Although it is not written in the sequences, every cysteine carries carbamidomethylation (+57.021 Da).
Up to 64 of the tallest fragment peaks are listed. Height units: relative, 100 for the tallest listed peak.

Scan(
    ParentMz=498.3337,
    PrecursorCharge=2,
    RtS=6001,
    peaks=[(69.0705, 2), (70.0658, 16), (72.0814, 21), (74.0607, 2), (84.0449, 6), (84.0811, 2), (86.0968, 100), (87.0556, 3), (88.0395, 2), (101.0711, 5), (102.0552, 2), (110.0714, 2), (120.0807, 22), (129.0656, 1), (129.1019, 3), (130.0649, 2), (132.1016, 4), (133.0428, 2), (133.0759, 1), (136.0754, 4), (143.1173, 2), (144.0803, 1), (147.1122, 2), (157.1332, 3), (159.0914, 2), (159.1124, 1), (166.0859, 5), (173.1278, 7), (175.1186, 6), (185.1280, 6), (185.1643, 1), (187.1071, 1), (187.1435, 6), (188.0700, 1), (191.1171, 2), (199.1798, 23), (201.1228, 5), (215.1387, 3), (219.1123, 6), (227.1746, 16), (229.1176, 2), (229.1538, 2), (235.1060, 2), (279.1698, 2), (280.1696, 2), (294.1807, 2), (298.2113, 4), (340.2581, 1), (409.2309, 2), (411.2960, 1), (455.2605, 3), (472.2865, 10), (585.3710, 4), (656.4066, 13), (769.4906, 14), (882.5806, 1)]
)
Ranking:
  LIAISLPLR: weak
  LLALSLPLR: weak
  LIAILSPLR: very weak
Peak annotations (best match): 86.0968 immonium L/I, 199.1798 a2, 227.1746 b2, 70.0658 immonium P, 769.4906 y7, 173.1278 int. IS-CO, 185.1280 int. IA, 175.1186 y1, 201.1228 int. IS, 585.3710 y5, 298.2113 b3, 157.1332 int. IA-CO, 882.5806 y8, 411.2960 b4

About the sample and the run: This sample is of Danio rerio origin. Sample details: material: whole larvae; time: 6 days post fertilization. The enzyme used for digestion was trypsin. The peptides were measured on Q Exactive.